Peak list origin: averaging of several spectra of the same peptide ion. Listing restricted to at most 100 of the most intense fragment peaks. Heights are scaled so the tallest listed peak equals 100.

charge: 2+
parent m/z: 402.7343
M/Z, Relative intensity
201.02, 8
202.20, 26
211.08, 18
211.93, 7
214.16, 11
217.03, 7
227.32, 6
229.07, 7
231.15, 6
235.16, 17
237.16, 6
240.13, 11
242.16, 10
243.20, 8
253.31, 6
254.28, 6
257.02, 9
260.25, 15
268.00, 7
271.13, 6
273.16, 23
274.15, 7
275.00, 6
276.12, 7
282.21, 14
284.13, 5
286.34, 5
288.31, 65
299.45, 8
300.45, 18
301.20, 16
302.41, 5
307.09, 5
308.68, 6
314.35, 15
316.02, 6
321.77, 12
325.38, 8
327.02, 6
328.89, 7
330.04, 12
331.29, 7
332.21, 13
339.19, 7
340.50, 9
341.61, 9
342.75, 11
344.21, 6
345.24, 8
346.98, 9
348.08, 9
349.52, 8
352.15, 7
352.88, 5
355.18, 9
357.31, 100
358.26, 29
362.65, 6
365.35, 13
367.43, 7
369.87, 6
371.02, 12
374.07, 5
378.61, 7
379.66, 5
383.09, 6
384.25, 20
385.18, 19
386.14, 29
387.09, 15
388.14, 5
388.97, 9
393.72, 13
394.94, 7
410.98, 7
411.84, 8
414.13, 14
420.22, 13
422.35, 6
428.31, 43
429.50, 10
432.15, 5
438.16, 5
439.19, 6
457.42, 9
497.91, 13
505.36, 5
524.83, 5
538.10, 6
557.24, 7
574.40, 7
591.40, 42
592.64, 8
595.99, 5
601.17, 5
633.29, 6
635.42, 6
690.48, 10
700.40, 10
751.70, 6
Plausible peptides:
* NVYAPLK, 0.98
Modified residues: none | Intensity explained: 25% | Taxon: Escherichia coli
Peak annotations: 214.16 b2; 242.16 y2-H2O; 260.25 y2; 357.31 y3; 358.26 y3 iso1; 393.72 prec-H2O^2; 428.31 y4; 429.50 y4 iso1; 591.40 y5; 690.48 y6

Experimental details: Species: Escherichia coli. Tandem mass spectra were obtained by HCD. Low-resolution MS/MS; allow 0.5 m/z on fragment masses.